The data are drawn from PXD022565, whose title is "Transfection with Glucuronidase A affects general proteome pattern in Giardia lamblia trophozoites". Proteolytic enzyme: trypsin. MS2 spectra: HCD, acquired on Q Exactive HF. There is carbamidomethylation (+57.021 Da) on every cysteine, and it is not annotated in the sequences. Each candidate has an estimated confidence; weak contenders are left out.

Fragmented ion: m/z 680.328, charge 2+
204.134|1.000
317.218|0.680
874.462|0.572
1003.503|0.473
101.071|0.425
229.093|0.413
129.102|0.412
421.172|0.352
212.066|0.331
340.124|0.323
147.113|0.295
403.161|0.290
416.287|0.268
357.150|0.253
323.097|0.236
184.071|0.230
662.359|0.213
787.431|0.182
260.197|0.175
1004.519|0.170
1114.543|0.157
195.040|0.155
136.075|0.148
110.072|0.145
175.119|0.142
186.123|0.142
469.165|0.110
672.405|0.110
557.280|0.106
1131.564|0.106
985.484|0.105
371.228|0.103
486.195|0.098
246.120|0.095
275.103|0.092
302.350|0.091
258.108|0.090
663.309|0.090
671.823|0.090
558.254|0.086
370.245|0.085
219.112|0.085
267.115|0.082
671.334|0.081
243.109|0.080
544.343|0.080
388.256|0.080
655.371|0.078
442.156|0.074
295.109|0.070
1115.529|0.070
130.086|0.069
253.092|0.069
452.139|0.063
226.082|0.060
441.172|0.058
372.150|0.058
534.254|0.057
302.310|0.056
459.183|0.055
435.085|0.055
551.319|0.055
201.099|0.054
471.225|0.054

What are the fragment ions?
- 101.07: immonium Q
- 129.10: y(1)-H2O
- 130.09: y(1)-NH3
- 147.11: y(1)
- 186.12: y(2)-H2O
- 201.10: a(2)
- 204.13: y(2)
- 212.07: b(2)-NH3
- 229.09: b(2)
- 243.11: internal NQ
- 258.11: internal QE
- 317.22: y(3)
- 340.12: b(3)-NH3
- 357.15: b(3)
- 372.15: internal NQE
- 416.29: y(4)
- 459.18: internal NQES
- 469.17: b(4)-NH3
- 486.20: b(4)
- 544.34: y(5)
- 557.28: y(10)-H2O^2+
- 655.37: y(6)-NH3
- 672.41: y(6)
- 787.43: y(7)
- 874.46: y(8)
- 1003.50: y(9)
- 1114.54: y(10)-NH3
- 1131.56: y(10)

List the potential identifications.
NNQESDQQVLGK [secure, 99%]